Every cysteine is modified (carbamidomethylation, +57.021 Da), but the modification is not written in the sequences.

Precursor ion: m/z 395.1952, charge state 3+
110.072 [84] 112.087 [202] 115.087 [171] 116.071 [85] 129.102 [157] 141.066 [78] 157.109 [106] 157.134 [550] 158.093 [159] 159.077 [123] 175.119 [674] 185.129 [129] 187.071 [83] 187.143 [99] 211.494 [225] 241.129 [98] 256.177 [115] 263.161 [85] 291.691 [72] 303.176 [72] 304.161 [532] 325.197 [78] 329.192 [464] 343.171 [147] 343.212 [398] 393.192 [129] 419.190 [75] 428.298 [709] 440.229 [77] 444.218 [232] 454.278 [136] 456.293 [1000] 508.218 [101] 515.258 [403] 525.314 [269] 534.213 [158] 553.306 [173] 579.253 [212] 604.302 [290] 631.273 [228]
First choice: ADRPIPDDER (confident, 99%)
Modifications: none; Formula: C48H78N16O19; Monoisotopic mass: 1182.5629 Da; Error: +0.7 ppm; Backbone bonds with an ion: 8 of 9; Protein: CTP synthase (pyrG, Q0KCE5); Location: 216-225; Protein's organism: Cupriavidus necator
Fragment ions:
112.087,immonium R-NH3
157.109,y1-H2O
158.093,y1-NH3
159.077,a2
175.119,y1
187.071,b2
304.161,y2
343.171,b3
419.190,y3
440.229,b4
525.314,a5
534.213,y4
553.306,b5
631.273,y5

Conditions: In terms of species, the sample is from Cupriavidus necator H16. Conditions of this sample: strain: Re2058/pCB113 (derived from H16); material: promoter pull-down eluate from crude protein extract; medium: mineral salts medium with canola oil and urea; treatment: promoter DNA pull-down. The protease used was trypsin. Acquisition instrument: Q Exactive HF. Multiply charged fragments may be listed at their singly charged m/z, since the data were charge-deconvoluted.